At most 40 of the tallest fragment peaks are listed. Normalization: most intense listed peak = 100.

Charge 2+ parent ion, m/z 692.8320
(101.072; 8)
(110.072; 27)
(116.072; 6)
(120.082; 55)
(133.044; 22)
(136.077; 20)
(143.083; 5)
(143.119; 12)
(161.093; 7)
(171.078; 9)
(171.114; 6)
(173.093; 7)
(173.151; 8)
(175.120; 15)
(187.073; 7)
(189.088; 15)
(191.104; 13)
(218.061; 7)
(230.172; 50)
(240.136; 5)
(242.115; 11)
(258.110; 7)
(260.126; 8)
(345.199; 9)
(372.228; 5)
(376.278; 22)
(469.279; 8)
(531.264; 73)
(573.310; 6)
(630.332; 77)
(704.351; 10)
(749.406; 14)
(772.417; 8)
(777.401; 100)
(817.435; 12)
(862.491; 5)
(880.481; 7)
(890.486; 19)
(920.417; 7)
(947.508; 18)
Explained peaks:
191.104: y2 +TA
345.199: b1 +[+229.1629]-D
531.264: b3 +AD
630.332: b4 +V
777.401: b5 +F
890.486: b6 +L
947.508: b7 +G
173.093: y2-H2O
260.126: y3-H2O
749.406: a5
862.491: a6
143.119: int LG-CO
161.093: int ST-CO
171.078: int ST-H2O
171.114: int LG
187.073: int AD
189.088: int ST
218.061: int GC[+57.0215]
120.082: F immonium
133.044: C(cam) immonium
230.172: cleaved tag
ID: [+229.1629]-DADVFLGC[+57.0215]STA
Assignment confidence: very high, 99%
Next best: n/a
Mods: a TMT 6/10/11-plex tag on the N-terminus and carbamidomethylation on C8; Precursor error: -3.5 ppm; Share of listed intensity explained: 73%; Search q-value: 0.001; Protein's organism: Cupriavidus necator; Measured neutral mass: 1383.649 Da; Order not fixed by the main ion series: A2-D3, C8-S9, T10-A11

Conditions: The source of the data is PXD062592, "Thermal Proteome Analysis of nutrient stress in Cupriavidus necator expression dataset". Derived from Cupriavidus necator H16. Sample conditions: strain: H16; material: cells. The proteins underwent trypsin digestion. MS used: Q Exactive. The software merged each recognised isotope cluster into one peak at charge 1.